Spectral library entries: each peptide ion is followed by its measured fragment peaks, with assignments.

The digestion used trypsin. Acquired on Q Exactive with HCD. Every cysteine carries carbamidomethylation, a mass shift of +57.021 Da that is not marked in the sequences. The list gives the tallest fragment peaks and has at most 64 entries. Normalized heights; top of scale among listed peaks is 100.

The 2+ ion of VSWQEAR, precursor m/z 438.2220
(110.07, 5)
(112.09, 3) = R-NH3 immonium
(114.09, 3)
(115.05, 3)
(115.09, 3)
(116.07, 3)
(120.08, 9)
(129.10, 19)
(130.07, 7)
(130.09, 5)
(132.08, 13)
(136.08, 7)
(141.10, 8)
(147.11, 7)
(149.02, 5)
(156.08, 3)
(157.13, 4)
(158.09, 9) = y1-NH3
(159.09, 74) = W immonium
(159.11, 38) = a2
(169.10, 5) = b2-H2O
(170.06, 30)
(175.12, 36) = y1
(186.12, 4)
(187.09, 10)
(187.11, 21) = b2
(204.11, 3)
(207.11, 3)
(229.13, 6) = y2-NH3
(246.12, 20) = int. SW-CO
(246.16, 42) = y2
(258.11, 3) = int. QE
(266.96, 3)
(274.12, 12) = int. SW
(298.12, 6)
(314.15, 3)
(315.14, 5) = int. WQ
(322.19, 3)
(323.02, 2)
(323.19, 10)
(328.14, 14)
(336.66, 9) = y5-NH3^2
(340.16, 3)
(341.18, 3)
(345.17, 5) = y5^2
(357.19, 3) = y3-H2O
(375.20, 28) = y3
(379.08, 8)
(432.28, 3)
(468.22, 3)
(485.24, 7) = y4-H2O
(486.23, 30) = y4-NH3
(503.26, 78) = y4
(508.29, 7)
(547.32, 5)
(558.26, 5)
(621.37, 2)
(655.29, 3)
(672.31, 4) = y5-NH3
(689.33, 72) = y5
(706.35, 2)
(758.36, 12) = y6-H2O
(776.37, 100) = y6
(786.35, 4)
Match confidence: 99%

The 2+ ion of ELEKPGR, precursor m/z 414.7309
(110.07, 18)
(112.09, 15) = R-NH3 immonium
(115.09, 7)
(116.07, 6)
(127.05, 9)
(129.07, 6)
(129.10, 86)
(130.09, 11)
(131.12, 15)
(136.08, 11)
(147.11, 18)
(158.09, 18) = y1-NH3
(171.09, 9)
(173.06, 5)
(175.12, 57) = y1
(182.13, 7)
(183.11, 12)
(197.13, 22)
(200.14, 24)
(209.09, 6)
(210.12, 6)
(211.11, 7)
(214.15, 7)
(215.14, 53) = a2
(225.12, 19) = b2-H2O
(226.12, 7)
(229.15, 6) = y4^2
(232.14, 8) = y2
(235.14, 7)
(240.13, 26)
(242.15, 47)
(243.13, 8) = b2
(244.14, 5)
(284.66, 7) = y5-H2O^2
(285.82, 5)
(309.81, 7)
(312.17, 8) = y3-NH3
(313.22, 10)
(314.15, 5)
(325.81, 25)
(326.97, 6)
(329.19, 90) = y3
(339.16, 12)
(343.82, 14)
(344.98, 100)
(350.21, 8) = y6^2
(357.21, 5)
(358.21, 7)
(373.19, 6)
(381.19, 5)
(396.73, 5)
(397.79, 5)
(398.21, 25)
(399.19, 24)
(405.73, 24) = prec-H2O^2
(432.75, 5)
(457.29, 32) = y4
(470.25, 5)
(552.28, 6)
(559.32, 24)
(568.32, 9) = y5-H2O
(569.32, 9)
(586.33, 42) = y5
(658.39, 5)
Match confidence: 99%